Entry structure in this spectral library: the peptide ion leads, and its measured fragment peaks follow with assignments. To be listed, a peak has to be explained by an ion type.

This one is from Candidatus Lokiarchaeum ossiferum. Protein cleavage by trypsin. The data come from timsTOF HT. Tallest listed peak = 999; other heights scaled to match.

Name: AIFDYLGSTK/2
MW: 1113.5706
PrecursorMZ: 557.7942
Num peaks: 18
235.107 11 internal FD-CO
248.158 29 y2
263.104 12 internal FD
304.202 11 a3
332.198 21 b3
334.682 12 y6++
335.191 37 y3
374.203 40 y4-H2O
392.212 212 y4
426.165 100 internal FDY
447.225 13 b4
465.731 22 y8++
505.299 158 y5
650.353 12 y6-H2O
668.360 352 y6
783.389 440 y7
912.455 20 y8-H2O
930.459 999 y8
Match confidence: near certain, 99%

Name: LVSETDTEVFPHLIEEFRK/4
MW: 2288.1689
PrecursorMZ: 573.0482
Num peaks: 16
536.299 184 y8++
584.827 999 y9++
645.318 124 b6
658.356 198 y10++
699.388 132 y11-NH3++
707.897 638 y11++
708.365 161 y5
708.400 755 y11++ M+1
763.405 180 y12-H2O++
772.421 203 y12++
772.917 288 y12++ M+1
821.449 380 y6
922.475 431 y15-NH3++
930.981 365 y15++
934.539 94 y7
1039.014 95 y17++
Match confidence: near certain, 99%

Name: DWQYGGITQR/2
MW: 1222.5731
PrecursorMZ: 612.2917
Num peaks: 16
274.118 231 a2
284.098 40 b2-H2O
302.109 121 b2
303.173 64 y2
316.180 51 y6++
430.175 149 b3
452.729 98 y8-H2O++
517.307 57 y4
574.328 158 y5
603.789 38 precursor-NH3++
614.327 73 y6-NH3
631.354 761 y6
794.416 999 y7
904.446 40 y8-H2O
905.445 171 y8-NH3
922.474 528 y8
Match confidence: near certain, 99%

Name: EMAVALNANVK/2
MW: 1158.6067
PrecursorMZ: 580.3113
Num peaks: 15
233.093 56 a2
261.092 54 b2
332.126 65 b3
413.183 92 b4-H2O
431.197 34 b4
431.259 102 y4
515.795 30 y10++
528.280 27 y5-NH3
545.300 173 y5
658.391 313 y6
712.394 55 y7-NH3
729.424 999 y7
828.494 546 y8
899.535 454 y9
995.480 27 b10-H2O
Match confidence: near certain, 99%